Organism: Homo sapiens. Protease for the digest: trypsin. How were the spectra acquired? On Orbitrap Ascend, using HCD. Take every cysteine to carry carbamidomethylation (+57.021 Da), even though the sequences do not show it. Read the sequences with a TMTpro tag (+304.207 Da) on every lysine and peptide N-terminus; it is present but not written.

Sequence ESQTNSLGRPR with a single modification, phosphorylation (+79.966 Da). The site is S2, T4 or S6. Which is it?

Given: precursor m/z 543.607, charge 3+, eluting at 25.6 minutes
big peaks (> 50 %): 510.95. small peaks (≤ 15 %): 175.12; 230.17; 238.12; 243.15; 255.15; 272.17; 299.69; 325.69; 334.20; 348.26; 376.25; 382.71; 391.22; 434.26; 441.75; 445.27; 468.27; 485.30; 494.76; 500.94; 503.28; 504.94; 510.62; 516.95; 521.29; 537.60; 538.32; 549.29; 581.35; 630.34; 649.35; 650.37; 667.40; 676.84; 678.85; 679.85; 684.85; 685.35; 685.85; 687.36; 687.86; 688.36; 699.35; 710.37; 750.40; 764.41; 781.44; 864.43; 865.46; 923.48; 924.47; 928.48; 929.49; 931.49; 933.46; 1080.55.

Site assignment: S6 (ESQTNS(ph)LGRPR). S6 fits b4 at 750.40 and b5 at 864.43; the alternative, T4, fails to. b2 at 521.29, b3 at 649.35 and b4 at 750.40 will fit S6 but will not fit S2.

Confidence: confident, 99%
Fragment assignments: 510.95 parent-H3PO4^3+, 272.17 y2, 299.69 y5^2+, 549.29 y10-H3PO4^2+, 243.15 y4^2+, 175.12 y1, 649.35 b3, 630.34 b9-H3PO4^2+, 468.27 y4-NH3, 434.26 b1, 334.20 y6-H3PO4^2+, 933.46 b6-H3PO4, 781.44 y7-H3PO4, 521.29 b2, 537.60 parent-H2O^3+, 750.40 b4, 864.43 b5, 391.22 y7-H3PO4^2+, 667.40 y6-H3PO4, 503.28 b2-H2O, 441.75 y8-H3PO4^2+, 255.15 y2-NH3, 581.35 y5-NH3, 485.30 y4